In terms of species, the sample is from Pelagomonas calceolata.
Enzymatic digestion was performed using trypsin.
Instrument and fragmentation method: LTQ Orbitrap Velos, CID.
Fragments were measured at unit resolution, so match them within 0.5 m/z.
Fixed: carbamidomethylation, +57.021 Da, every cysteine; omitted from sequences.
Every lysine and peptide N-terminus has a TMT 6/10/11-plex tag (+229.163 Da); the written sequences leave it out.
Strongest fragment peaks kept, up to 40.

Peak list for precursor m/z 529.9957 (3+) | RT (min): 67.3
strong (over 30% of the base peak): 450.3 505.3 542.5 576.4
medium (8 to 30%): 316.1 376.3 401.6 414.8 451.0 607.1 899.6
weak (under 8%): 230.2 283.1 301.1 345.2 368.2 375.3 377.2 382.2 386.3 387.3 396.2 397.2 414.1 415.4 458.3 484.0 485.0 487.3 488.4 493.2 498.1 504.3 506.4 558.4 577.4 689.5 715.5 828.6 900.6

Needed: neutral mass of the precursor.
The value is 1586.965 Da, the product of (m/z − 1.00728) and 3.

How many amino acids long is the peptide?
Peptide length = 11 residues.

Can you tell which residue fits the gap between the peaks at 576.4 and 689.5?
A difference of 113.1 is observed; it matches leucine or isoleucine (L/I), residue mass 113.1.

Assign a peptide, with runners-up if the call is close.
VDASLLALAEK (99%)

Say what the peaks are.
y_1 at 376.3, y_2 at 505.3, y_3 at 576.4, y_4 at 689.5, y_4^2+ at 345.2, b_5 at 715.5, b_6 at 828.6, b_6^2+ at 414.8, b_7 at 899.6, b_7^2+ at 450.3, b_9^2+ at 542.5, b_10^2+ at 607.1, y_3-18 at 558.4, y_1 isotope at 377.2, y_2 isotope at 506.4, y_3 isotope at 577.4, b_7 isotope at 900.6

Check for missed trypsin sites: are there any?
No site was missed.

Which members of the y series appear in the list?
y1, y2, y3 and y4.